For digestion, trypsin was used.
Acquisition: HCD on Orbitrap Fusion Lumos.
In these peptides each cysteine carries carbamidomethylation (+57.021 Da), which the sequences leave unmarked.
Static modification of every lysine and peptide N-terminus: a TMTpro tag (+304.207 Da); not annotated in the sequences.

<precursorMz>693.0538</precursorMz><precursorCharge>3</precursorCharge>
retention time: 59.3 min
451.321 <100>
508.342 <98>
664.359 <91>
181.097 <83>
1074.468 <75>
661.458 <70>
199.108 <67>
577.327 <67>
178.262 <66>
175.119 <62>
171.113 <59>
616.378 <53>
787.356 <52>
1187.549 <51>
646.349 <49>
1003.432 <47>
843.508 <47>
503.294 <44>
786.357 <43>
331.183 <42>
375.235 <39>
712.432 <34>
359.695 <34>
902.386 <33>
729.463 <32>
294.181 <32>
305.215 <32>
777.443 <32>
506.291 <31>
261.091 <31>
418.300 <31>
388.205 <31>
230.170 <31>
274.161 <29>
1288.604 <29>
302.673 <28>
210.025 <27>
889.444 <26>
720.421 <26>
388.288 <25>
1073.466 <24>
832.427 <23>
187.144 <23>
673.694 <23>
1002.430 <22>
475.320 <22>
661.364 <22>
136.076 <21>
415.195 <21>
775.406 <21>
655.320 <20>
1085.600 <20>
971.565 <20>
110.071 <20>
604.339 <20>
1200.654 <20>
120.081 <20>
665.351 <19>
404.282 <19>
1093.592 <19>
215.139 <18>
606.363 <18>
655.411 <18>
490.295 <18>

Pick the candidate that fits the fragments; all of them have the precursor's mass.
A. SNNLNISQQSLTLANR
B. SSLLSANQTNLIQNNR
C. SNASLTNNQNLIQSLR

C, which is SNASLTNNQNLIQSLR.

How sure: 90%
Peak identities:
  664.359 b4
  577.327 b3
  175.119 y1
  616.378 y5
  646.349 b4-H2O
  843.508 y7
  503.294 y4
  375.235 y3
  712.432 y6-NH3
  729.463 y6
  305.215 cleaved tag
  777.443 b5
  506.291 b2
  1085.600 y9
  971.565 y8